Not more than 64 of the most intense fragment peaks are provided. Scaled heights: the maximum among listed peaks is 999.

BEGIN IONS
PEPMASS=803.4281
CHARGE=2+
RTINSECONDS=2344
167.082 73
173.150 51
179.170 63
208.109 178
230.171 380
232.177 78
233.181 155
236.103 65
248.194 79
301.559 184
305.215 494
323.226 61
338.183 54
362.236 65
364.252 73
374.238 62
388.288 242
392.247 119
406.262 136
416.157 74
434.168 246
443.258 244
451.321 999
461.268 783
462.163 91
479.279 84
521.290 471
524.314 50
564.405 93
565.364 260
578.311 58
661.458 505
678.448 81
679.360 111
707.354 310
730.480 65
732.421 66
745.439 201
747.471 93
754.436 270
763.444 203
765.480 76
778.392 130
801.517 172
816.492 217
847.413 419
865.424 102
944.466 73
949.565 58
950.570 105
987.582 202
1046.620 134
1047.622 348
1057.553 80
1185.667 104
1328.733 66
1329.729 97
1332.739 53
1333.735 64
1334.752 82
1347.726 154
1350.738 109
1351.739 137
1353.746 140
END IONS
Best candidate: [+304.2071]-TDGEAS[+79.9663]PLK[+304.2071] [99%]
Modified residues: a TMTpro tag on the N-terminus, phosphorylation on S6 and a TMTpro tag on K9; Monoisotopic mass: 1604.8308 Da; Explained intensity: 41%; Bond coverage: 8 of 8; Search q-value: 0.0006; Neutral mass: 1604.842 Da; Residues whose order the peaks leave open: none
Explained peaks:
- 451.321: y1
- 661.458: y3
- 305.215: whole tag
- 521.290: b2
- 847.413: b6-H3PO4
- 707.354: b4
- 754.436: parent-H3PO4²⁺
- 987.582: y7-H3PO4
- 801.517: y5-H3PO4
- 406.262: b1
- 778.392: b5
- 679.360: a4
- 564.405: y2
- 1057.553: b8-H3PO4
- 944.466: b7-H3PO4
- 730.480: y4-H3PO4
- 578.311: b3

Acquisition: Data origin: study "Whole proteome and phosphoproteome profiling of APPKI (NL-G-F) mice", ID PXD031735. The biological material was derived from Mus musculus. Recorded for this sample: material: brain. Digested with trypsin. MS2 spectra: HCD, acquired on Q Exactive HF.